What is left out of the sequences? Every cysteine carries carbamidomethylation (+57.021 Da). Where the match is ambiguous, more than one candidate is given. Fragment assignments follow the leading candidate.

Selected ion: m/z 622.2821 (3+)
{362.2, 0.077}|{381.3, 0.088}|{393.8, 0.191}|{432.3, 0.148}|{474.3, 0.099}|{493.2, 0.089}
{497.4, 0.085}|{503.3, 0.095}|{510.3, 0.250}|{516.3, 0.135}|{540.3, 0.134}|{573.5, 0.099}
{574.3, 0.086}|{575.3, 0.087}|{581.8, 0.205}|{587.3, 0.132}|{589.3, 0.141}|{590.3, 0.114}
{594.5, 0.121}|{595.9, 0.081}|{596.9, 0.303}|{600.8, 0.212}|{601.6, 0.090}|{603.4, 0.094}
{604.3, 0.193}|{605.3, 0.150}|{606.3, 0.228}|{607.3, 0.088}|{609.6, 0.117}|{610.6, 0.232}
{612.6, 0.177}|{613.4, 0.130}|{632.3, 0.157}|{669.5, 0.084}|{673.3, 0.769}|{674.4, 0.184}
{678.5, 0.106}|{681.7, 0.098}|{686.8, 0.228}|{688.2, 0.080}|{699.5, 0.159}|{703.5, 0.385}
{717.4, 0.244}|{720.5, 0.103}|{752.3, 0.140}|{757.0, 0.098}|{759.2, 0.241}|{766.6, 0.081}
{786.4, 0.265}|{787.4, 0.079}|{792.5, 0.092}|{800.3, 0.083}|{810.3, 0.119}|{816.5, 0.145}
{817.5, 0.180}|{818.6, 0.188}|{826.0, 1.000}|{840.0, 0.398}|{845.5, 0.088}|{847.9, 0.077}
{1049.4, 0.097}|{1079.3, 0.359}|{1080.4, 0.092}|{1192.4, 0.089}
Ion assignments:
| m/z | ion |
|---|---|
| 362.2 | b3 |
| 381.3 | y3 |
| 393.8 | y6^2 |
| 493.2 | b4 |
| 510.3 | y4 |
| 540.3 | b9^2 |
| 573.5 | y9^2 |
| 596.9 | b10^2 |
| 606.3 | b5 |
| 607.3 | b5 M+1 |
| 673.3 | y5 |
| 674.4 | y5 M+1 |
| 686.8 | y11^2 |
| 752.3 | y12^2 |
| 786.4 | y6 |
| 787.4 | y6 M+1 |
| 826.0 | y13^2 |
| 1079.3 | b9 |
| 1080.4 | b9 M+1 |
| 1192.4 | b10 |
Candidates:
1. DVFMLNDDELYESFK (99%)
Modifications: none | Share of listed intensity explained: 43% | Bond coverage: 9 of 14 | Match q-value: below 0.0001 | Neutral mass: 1863.824 Da

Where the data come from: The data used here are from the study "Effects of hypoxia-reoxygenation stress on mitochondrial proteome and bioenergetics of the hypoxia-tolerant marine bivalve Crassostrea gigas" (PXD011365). Species: Magallana gigas. The sample: material: gill mitochondria; extract: phosphoprotein-enriched mitochondrial proteins. Cleavage enzyme: trypsin. Low-resolution MS/MS; allow 0.5 m/z on fragment masses.